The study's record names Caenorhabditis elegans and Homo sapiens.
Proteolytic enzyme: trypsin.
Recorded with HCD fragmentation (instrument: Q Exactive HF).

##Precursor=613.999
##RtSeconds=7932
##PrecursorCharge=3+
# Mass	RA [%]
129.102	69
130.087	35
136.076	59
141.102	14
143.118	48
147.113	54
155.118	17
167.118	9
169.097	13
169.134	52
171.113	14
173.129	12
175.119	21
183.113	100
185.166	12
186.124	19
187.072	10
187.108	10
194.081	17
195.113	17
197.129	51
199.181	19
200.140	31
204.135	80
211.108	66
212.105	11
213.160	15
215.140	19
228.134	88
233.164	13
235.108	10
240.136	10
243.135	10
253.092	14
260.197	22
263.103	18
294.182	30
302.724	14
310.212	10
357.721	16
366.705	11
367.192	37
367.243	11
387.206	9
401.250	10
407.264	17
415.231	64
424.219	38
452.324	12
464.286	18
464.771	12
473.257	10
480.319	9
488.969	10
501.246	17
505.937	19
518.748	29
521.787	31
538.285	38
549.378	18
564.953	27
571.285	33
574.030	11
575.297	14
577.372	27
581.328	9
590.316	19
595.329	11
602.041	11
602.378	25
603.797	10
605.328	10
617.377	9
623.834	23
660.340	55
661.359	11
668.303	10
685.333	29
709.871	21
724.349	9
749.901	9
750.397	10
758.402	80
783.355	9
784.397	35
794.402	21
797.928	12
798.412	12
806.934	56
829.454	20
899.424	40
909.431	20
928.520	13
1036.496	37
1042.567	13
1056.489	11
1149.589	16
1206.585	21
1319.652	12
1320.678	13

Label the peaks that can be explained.
  147.113 y1 +K
  204.135 y2 +G
  367.192 y3 +Y
  424.219 y4 +G
  571.285 y5 +F
  685.333 y6 +N
  784.397 y7 +V
  899.424 y8 +D
  1036.496 y9 +H
  518.748 y9++
  1149.589 y10 +L
  575.297 y10++
  1206.585 y11 +G
  603.797 y11++
  1319.652 y12 +L
  660.340 y12++
  709.871 y13++ +V
  758.402 y14++ +P
  505.937 y14+++
  806.934 y15++ +P
  538.285 y15+++
  228.134 b2 +LN
  129.102 y1-H2O
  130.087 y1-NH3
  186.124 y2-H2O
  187.108 y2-NH3
  668.303 y6-NH3
  749.901 y14-NH3++
  797.928 y15-H2O++
  798.412 y15-NH3++
  211.108 b2-NH3
  617.377 b6-NH3
  200.140 a2
  143.118 int LG-CO
  167.118 int PP-CO
  169.134 int PV-CO
  171.113 int LG
  185.166 int VL-CO
  195.113 int PP
  197.129 int PV
  212.105 int NP
  213.160 int VL
  253.092 int HD
  294.182 int PPV
  310.212 int PVL
  407.264 int PPVL
  464.286 int PPVLG
  480.319 int PVLGL
  577.372 int PPVLGL
  136.076 Imm-Y
  750.397 y14-NH3++ iso1

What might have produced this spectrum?
LNPPVLGLHDVNFGYGK (very high, 99%)